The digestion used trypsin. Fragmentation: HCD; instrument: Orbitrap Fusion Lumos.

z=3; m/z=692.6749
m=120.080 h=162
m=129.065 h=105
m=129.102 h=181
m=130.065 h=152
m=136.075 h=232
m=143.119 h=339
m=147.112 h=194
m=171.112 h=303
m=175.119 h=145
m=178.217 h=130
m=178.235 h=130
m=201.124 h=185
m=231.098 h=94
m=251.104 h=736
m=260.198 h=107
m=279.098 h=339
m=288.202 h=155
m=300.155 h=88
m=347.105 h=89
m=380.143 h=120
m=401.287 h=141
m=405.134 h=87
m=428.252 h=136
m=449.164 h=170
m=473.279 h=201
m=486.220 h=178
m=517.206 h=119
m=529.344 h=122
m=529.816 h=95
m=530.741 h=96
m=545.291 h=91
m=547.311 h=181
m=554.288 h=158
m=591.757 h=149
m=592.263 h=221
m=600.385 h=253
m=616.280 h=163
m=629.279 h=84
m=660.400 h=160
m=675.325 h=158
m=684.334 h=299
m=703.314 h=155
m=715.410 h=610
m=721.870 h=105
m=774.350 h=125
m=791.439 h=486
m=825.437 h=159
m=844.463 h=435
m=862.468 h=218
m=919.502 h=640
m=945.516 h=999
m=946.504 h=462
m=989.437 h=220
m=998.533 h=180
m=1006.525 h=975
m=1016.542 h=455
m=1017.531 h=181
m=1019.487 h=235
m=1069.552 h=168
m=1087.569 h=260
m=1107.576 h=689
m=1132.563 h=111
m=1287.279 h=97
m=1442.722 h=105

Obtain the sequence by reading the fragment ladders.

Precursor m/z = 692.6749, charge = 3+, neutral mass = 2075.003 Da.

y series | from C-terminus | start H2O + H+ (19.018):
y1 175.119: +156.101 = R
y2 288.202: +113.083 = L/I
y3 401.287: +113.085 = L/I
y4 529.344: +128.057 = Q
y5 600.385: +71.041 = A
y6 715.410: +115.025 = D
y7 844.463: +129.053 = E
y8 945.516: +101.053 = T
y9 1016.542: +71.026 = A
y10 1087.569: +71.027 = A
Last y ion to whole peptide (MH+): 988.44 = a gap of unknown composition

b ions in order from the N-terminus, measured from a proton (1.007):
b2 171.112: +170.105 = a mass that would fit A + V, or G + L/I
b3 300.155: +129.043 = E
b5 517.206: +217.051 = a mass that would fit C(+57.02) + G
b6 616.280: +99.074 = V
b7 703.314: +87.034 = S
b8 774.350: +71.036 = A
b10 989.437: +215.087 = a mass that would fit N + T, or Q + S

The steps fix [170.105]E[217.051]VSA[215.087]AATEDAQLLR, where a mass stands for residues that they leave open. Leu and Ile weigh the same, so both are written L.

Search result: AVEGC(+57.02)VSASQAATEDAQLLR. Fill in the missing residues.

AV accounts for the 170.105 gap (calc. 170.106).
GC(+57.02) accounts for the 217.051 gap (calc. 217.052).
SQ accounts for the 215.087 gap (calc. 215.091).
The whole peptide comes to 2074.995 Da, against 2075.003 measured.

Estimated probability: 0.99
Fragment ions:
945.516,y8
715.410,y6
1016.542,y9
844.463,y7
143.119,a2
171.112,b2
1087.569,y10
600.385,y5
989.437,b10
998.533,y9-H2O
1069.552,y10-H2O
616.280,b6
288.202,y2
703.314,b7
175.119,y1
401.287,y3
774.350,b8
529.344,y4
517.206,b5
1442.722,y14-H2O
721.870,y14-H2O(2+)
347.105,internal EGC(+57.02)
300.155,b3
Another precursor seems to contribute: DYTSGAMLTGELK (2+), giving y1 147.112, y2 260.198, b2 279.098, b3 380.143, y5 547.311, y7 791.439, y8 862.468, y10 1006.525, y11 1107.576